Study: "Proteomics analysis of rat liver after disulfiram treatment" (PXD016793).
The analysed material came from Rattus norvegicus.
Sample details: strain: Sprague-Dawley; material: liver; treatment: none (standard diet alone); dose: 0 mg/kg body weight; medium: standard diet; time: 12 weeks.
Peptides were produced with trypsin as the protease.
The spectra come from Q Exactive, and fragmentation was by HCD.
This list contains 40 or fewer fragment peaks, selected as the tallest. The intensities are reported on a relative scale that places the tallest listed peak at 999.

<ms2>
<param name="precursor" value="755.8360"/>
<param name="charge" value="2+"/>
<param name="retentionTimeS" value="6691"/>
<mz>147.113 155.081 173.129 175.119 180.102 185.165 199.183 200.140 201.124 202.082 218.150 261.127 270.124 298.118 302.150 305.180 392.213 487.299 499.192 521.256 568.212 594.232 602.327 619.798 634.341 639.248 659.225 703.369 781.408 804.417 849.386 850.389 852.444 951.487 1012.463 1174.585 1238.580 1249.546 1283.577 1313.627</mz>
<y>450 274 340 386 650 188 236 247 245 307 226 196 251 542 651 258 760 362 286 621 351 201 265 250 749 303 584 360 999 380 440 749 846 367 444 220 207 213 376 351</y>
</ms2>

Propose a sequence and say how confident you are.
[Gln->pyro-Glu]-QWSNC[Carbamidomethyl]AFLESSAK (high, 99%)

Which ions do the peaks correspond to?
147.113 y(1); 200.140 y(2)-H2O; 201.124 y(2)-NH3; 202.082 int. SN; 218.150 y(2); 270.124 a(2); 298.118 b(2); 305.180 y(3); 392.213 y(4); 499.192 b(4); 521.256 y(5); 634.341 y(6); 659.225 b(5); 781.408 y(7); 852.444 y(8)

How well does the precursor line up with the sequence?
theoretical_mz=755.8352; error=+1.1 ppm.

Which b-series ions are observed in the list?
b2, b4 and b5.

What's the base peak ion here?
m/z 781.408 is identified as y(7), representing the last 7 residues (FLESSAK), charge 1+.